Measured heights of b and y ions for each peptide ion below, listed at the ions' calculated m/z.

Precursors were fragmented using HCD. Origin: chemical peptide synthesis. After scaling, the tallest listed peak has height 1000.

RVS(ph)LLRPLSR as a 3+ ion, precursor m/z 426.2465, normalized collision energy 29
175.119 250 [y_1]
236.648 160 [y_4^2]
256.177 120 [b_2]
262.151 70 [y_2]
314.698 130 [y_5^2]
371.240 60 [y_6^2]
375.235 90 [y_3]
403.226 160 [b_6^2]
427.782 210 [y_7^2]
472.288 1000 [y_4]

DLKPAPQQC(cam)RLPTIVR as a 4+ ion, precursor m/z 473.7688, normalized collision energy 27
175.119 60 [y_1]
229.118 90 [b_2]
263.155 20 [b_5^2]
274.187 50 [y_2]
293.190 40 [y_5^2]
311.682 50 [b_6^2]
357.213 20 [b_3]
375.711 50 [b_7^2]
381.554 10 [y_9^3]
387.271 80 [y_3]
398.873 30 [b_10^3]
427.782 40 [y_7^2]
454.266 40 [b_4]
456.591 280 [y_11^3]
480.270 10 [y_12^3]
488.319 80 [y_4]
507.797 450 [y_8^2]
512.621 60 [y_13^3]
525.303 590 [b_5]
540.296 20 [b_14^3]
555.319 340 [y_14^3]
571.827 1000 [y_9^2]
585.372 150 [y_5]
597.806 50 [b_10^2]
622.356 60 [b_6]
635.856 220 [y_10^2]
654.348 90 [b_11^2]
684.382 130 [y_11^2]
698.456 20 [y_6]
719.901 30 [y_12^2]
750.414 40 [b_7]
753.398 10 [b_13^2]
768.427 100 [y_13^2]

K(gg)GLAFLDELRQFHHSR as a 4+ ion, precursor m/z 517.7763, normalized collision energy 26
175.119 50 [y_1]
200.109 260 [y_3^2]
262.151 70 [y_2]
268.638 60 [y_4^2]
300.167 100 [b_2]
316.182 30 [b_5^2]
360.865 260 [y_8^3]
399.210 310 [y_3]
403.879 360 [y_9^3]
413.251 210 [b_3]
442.222 90 [y_10^3]
479.916 240 [y_11^3]
484.288 230 [b_4]
494.759 30 [b_8^2]
511.612 200 [b_12^3]
528.939 400 [y_12^3]
536.269 50 [y_4]
540.794 200 [y_8^2]
552.618 550 [y_13^3]
557.298 120 [b_13^3]
590.313 520 [y_14^3]
602.985 50 [b_14^3]
605.315 270 [y_9^2]
609.320 500 [y_15^3]
631.356 450 [b_5]
662.829 1000 [y_10^2]
693.380 70 [b_11^2]
719.371 500 [y_11^2]
744.440 50 [b_6]
766.915 80 [b_12^2]
792.905 390 [y_12^2]
828.424 270 [y_13^2]
835.444 110 [b_13^2]
859.467 50 [b_7]
884.966 30 [y_14^2]

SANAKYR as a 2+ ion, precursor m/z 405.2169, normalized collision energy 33
159.076 320 [b_2]
175.119 1000 [y_1]
273.119 160 [b_3]
326.182 240 [y_5^2]
338.182 360 [y_2]
361.701 100 [y_6^2]
466.277 390 [y_3]
537.314 640 [y_4]
651.357 780 [y_5]

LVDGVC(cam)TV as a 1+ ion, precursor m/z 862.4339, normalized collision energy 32
118.086 30 [y_1]
213.160 300 [b_2]
219.134 110 [y_2]
328.187 170 [b_3]
379.165 870 [y_3]
385.208 1000 [b_4]
484.277 290 [b_5]
650.281 50 [y_6]

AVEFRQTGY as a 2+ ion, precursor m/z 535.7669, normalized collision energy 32
171.113 410 [b_2]
182.081 230 [y_1]
239.103 160 [y_2]
300.155 60 [b_3]
340.150 20 [y_3]
603.325 50 [b_5]
624.310 130 [y_5]
731.383 40 [b_6]
771.378 450 [y_6]
832.431 60 [b_7]
889.453 90 [b_8]
900.421 1000 [y_7]
999.489 40 [y_8]

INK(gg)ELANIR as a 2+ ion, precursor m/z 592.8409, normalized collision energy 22
175.119 180 [y_1]
228.134 250 [b_2]
288.203 120 [y_2]
402.246 220 [y_3]
470.272 300 [b_3]
473.283 350 [y_4]
479.277 750 [y_7^2]
536.299 1000 [y_8^2]
586.367 380 [y_5]
599.315 210 [b_4]
712.399 170 [b_5]
715.410 680 [y_6]
783.436 170 [b_6]
897.479 90 [b_7]
957.548 450 [y_7]
1010.563 140 [b_8]
1071.591 40 [y_8]

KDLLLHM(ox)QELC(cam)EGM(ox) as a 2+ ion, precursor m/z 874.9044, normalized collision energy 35
166.053 1000 [y_1]
223.075 910 [y_2]
244.129 290 [b_2]
352.117 110 [y_3]
357.213 230 [b_3]
434.241 20 [b_7^2]
470.297 190 [b_4]
498.271 60 [b_8^2]
512.148 280 [y_4]
562.792 230 [b_9^2]
583.381 200 [b_5]
619.334 120 [b_10^2]
625.232 50 [y_5]
699.349 40 [b_11^2]
720.440 300 [b_6]
763.871 40 [b_12^2]
792.381 10 [b_13^2]
867.476 60 [b_7]
995.534 50 [b_8]
1124.577 90 [b_9]
1166.427 20 [y_9]
1237.661 60 [b_10]